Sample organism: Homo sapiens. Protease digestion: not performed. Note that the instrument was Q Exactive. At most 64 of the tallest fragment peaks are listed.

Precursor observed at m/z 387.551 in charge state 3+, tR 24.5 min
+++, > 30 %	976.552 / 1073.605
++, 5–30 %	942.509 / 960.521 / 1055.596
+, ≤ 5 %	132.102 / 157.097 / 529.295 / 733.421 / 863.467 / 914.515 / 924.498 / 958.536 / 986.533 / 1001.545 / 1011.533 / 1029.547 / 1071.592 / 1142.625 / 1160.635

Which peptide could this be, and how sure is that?
SPSRGSLRTSL
Confidence: 0.99
Close rivals: none

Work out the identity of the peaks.
y1 (132.102), a2 (157.097), y7 (733.421), a9 (914.515), b9-H2O (924.498), b9 (942.509), y9-H2O (958.536), y9 (976.552), a10 (1001.545), b10-H2O (1011.533), b10 (1029.547), y10-H2O (1055.596), y10 (1073.605), prec (1160.635)

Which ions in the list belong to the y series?
y1, y7, y9 and y10.